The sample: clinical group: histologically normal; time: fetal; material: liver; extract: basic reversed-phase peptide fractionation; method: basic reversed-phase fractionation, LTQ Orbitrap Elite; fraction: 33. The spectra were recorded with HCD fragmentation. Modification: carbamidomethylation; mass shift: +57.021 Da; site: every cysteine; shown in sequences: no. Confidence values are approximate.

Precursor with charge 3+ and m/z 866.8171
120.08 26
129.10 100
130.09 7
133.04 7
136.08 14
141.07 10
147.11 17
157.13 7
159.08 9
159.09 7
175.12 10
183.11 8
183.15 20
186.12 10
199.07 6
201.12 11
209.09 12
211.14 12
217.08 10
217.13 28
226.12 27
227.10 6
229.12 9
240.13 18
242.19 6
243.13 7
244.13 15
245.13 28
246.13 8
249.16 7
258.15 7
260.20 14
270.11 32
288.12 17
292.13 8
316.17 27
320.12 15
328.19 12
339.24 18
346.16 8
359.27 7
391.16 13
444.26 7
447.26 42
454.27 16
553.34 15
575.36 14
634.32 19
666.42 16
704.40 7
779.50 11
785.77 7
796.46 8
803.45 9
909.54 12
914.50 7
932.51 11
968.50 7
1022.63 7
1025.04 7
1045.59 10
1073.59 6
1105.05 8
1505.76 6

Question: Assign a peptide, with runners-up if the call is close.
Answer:
#1 DKPLKDVIIADCGKIEVEKPFAI (prob. 0.99)

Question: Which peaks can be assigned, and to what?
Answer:
447.26	y4+
226.12	b2-H2O+
316.17	int PFA
120.08	imm. F
339.24	int KPL
666.42	int PLKDVI
454.27	b4+
244.13	b2+
553.34	int PLKDV
575.36	y5+
909.54	b8+
328.19	int DVI
932.51	y8+
1045.59	y9+
346.16	int CGK
796.46	b7+
1022.63	b9+
444.26	int KPFA
785.77	y21+++
133.04	imm. C(cam)
914.50	y8-H2O+
704.40	y6+
227.10	b2-NH3+
1505.76	y13+